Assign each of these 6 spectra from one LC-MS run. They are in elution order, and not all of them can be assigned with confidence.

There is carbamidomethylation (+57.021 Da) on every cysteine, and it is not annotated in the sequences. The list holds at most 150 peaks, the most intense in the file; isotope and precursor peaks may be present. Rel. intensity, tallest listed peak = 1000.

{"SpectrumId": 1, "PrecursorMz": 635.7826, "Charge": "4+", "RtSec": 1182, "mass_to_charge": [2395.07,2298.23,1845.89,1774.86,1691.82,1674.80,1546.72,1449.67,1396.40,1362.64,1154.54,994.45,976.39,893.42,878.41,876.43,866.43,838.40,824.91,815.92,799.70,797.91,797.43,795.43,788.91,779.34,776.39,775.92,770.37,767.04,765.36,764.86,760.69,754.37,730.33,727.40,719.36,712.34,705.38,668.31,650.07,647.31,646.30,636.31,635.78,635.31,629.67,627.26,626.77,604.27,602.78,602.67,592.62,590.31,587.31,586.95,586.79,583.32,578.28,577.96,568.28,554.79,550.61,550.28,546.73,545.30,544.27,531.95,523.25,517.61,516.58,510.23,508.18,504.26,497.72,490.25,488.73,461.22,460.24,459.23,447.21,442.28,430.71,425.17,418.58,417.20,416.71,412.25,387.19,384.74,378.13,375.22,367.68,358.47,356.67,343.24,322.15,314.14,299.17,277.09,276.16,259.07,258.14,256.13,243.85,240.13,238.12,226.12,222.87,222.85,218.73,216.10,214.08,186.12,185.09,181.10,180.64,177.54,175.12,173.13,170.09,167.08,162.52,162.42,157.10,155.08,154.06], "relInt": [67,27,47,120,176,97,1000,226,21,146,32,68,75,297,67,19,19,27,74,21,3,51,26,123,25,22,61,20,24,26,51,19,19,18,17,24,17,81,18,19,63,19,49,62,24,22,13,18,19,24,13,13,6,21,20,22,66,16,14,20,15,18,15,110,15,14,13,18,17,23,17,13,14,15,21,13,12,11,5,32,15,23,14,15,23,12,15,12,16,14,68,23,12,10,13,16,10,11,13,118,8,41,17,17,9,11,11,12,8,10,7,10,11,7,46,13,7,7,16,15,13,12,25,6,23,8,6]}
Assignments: 276.16 [y(2) +EK] | 375.22 [y(3) +V] | 490.25 [y(4) +D] | 876.43 [y(7) +EKE] | 646.30 [y(11)^2] | 1362.64 [y(12) +A] | 1449.67 [y(13) +S] | 1546.72 [y(14) +P] | 459.23 [b(5)] | 258.14 [y(2)-18] | 764.86 [y(14)-18^2] | 765.36 [y(14)-17^2] | 214.08 [b(3)-18] | 712.34 [b(8)-98] | 356.67 [b(8)-98^2] | 976.39 [b(10)-18] | 635.78 [parent^4] | 238.12 [int. PSA-18] | 256.13 [int. PSA] | 460.24 [b(5) M+1]
Proposed peptides:
1. GSSARPSS[+79.9663]PSPSAASEQEKEDVEK (70%)
2. GSSARPS[+79.9663]SPSPSAASEQEKEDVEK (20%)
The peaks do not settle the modification site.

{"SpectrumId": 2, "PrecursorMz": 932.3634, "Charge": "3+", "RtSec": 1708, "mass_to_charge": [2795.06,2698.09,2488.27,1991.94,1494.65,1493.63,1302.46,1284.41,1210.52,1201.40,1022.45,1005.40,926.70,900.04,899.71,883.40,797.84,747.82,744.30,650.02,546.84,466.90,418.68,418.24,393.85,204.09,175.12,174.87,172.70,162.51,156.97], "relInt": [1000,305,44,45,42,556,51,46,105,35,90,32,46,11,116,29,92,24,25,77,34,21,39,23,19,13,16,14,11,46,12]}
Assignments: 175.12 [y(1) +R] | 418.24 [y(3) +KD] | 1022.45 [y(8)] | 1210.52 [y(10) +GM] | 1493.63 [y(13) +PGE] | 797.84 [y(14)^2 +T] | 1201.40 [b(10)] | 1302.46 [b(11) +T] | 1284.41 [b(11)-18] | 744.30 [b(14)-98^2] | 899.71 [parent-98^3] | 926.70 [parent-17^3] | 900.04 [parent-98^3 M+1]
Proposed peptides:
1. SRS[+79.9663]DTENSEDTPGEGMCEESVKDR (30%)
2. S[+79.9663]RSDTENSEDTPGEGMCEESVKDR (25%)
3. SRSDTENS[+79.9663]EDTPGEGMCEESVKDR (20%)
4. SRSDT[+79.9663]ENSEDTPGEGMCEESVKDR (10%)
The peaks do not settle the modification site.

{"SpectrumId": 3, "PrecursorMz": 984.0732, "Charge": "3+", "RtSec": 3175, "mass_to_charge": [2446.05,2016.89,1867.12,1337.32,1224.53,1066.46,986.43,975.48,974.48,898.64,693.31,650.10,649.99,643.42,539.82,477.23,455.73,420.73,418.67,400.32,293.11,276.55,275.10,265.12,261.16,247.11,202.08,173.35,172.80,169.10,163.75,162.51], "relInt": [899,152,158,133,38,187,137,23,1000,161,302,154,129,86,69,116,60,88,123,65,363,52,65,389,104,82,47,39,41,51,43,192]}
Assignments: 261.16 [y(3) +GGK] | 477.23 [y(5) +TD] | 693.31 [y(7) +TD] | 974.48 [y(10) +PAL] | 293.11 [b(2) +EY] | 275.10 [b(2)-18] | 265.12 [a(2)] | 169.10 [int. PA] | 202.08 [int. SN] | 975.48 [y(10) M+1]
Proposed peptides:
1. EYISNDAAQSDDDEKS[+79.9663]QPALTDTDGGK (25%)
2. EYISNDAAQS[+79.9663]DDDEKSQPALTDTDGGK (20%)
3. EYIS[+79.9663]NDAAQSDDDEKSQPALTDTDGGK (10%)
The peaks do not settle the modification site.

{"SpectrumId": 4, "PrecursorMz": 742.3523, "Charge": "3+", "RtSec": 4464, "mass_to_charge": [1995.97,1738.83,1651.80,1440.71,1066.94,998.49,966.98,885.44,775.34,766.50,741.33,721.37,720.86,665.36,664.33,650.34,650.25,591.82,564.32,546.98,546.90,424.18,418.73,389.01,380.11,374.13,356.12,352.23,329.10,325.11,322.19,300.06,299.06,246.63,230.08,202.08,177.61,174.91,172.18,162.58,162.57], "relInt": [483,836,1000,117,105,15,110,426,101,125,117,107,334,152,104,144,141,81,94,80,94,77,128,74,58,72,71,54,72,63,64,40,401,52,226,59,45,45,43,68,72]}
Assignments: 322.19 [y(2) +FR] | 564.32 [y(4) +LE] | 665.36 [y(5) +T] | 885.44 [y(7) +GY] | 1440.71 [y(12)] | 720.86 [y(12)^2] | 1651.80 [y(14) +PN] | 1738.83 [y(15) +S] | 1995.97 [y(18) +GSL] | 998.49 [y(18)^2] | 230.08 [b(2) +ND] | 374.13 [b(4) +GS] | 356.12 [b(4)-18] | 202.08 [a(2)] | 424.18 [int. PNPD]
Proposed peptides:
1. NDGSLSPNPDKNTGYTLEFR (90%)

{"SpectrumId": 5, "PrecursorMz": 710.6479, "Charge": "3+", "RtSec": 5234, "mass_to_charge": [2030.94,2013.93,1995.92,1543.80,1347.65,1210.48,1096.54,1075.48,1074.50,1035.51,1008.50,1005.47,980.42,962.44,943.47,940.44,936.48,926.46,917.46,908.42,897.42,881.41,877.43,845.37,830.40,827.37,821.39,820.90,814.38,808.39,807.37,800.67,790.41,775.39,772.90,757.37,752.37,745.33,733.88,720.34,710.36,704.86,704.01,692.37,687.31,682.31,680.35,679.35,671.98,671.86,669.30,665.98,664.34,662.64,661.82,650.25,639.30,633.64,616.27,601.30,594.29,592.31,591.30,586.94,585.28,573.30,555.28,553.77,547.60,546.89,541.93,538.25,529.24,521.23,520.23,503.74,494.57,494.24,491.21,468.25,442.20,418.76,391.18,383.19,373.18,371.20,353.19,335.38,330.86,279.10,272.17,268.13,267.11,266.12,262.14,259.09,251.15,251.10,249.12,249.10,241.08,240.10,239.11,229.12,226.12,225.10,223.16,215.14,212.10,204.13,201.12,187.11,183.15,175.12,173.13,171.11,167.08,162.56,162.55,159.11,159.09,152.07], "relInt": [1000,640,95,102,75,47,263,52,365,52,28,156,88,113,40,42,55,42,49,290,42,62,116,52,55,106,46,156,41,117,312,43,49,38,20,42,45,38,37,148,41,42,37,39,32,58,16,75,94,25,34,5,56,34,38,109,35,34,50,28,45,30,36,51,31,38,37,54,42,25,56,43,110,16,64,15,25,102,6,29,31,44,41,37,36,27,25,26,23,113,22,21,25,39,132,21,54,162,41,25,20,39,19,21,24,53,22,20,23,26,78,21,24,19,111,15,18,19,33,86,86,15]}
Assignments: 262.14 [y(2) +DK] | 391.18 [y(3) +E] | 520.23 [y(4) +E] | 720.34 [y(6) +SL] | 807.37 [y(7) +S] | 908.42 [y(8) +T] | 1005.47 [y(9) +P] | 279.10 [b(2) +DY] | 529.24 [b(4) +LH] | 616.27 [b(5) +S] | 687.31 [b(6) +A] | 845.37 [b(8) +GT] | 373.18 [y(3)-18] | 494.24 [y(9)-18^2] | 1074.50 [y(10)-98] | 594.29 [y(11)-98^2] | 752.37 [y(15)-98^2] | 820.90 [y(16)-98^2] | 877.43 [y(17)-98^2] | 669.30 [b(6)-18] | 827.37 [b(8)-18] | 940.44 [b(9)-18] | 821.39 [b(16)-98^2] | 251.10 [a(2)] | 521.23 [y(4) M+1]
Proposed peptides:
1. DYLHSAGTIS[+79.9663]PTSSLEEDK (99%)

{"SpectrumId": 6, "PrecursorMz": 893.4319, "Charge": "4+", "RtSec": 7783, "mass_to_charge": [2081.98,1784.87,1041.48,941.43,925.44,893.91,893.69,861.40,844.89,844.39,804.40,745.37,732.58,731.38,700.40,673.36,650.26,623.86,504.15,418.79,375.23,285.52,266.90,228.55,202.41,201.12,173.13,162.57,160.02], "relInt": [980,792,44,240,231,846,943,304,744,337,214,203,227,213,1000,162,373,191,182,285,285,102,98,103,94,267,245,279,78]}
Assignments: 375.23 [y(3) +LSR] | 700.40 [y(6) +PID] | 861.40 [y(14)^2] | 941.43 [y(15)^2 +C] | 2081.98 [y(17) +SL] | 1041.48 [y(17)^2] | 201.12 [b(2) +SL] | 745.37 [b(14)^2] | 925.44 [b(17)^2 +SLC] | 623.86 [y(11)-98^2] | 173.13 [a(2)]
Proposed peptides:
1. SLSSSLDRDKESAISLCDFDLRPPT[+79.9663]PIDLSR (60%)

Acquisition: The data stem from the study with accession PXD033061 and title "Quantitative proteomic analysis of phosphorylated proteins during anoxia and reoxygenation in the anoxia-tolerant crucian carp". The sample material stems from Carassius carassius. Sample details: material: brain; extract: phosphopeptides (TiO2 enrichment). Proteolysis was carried out with trypsin. The instrument in this experiment was Q Exactive.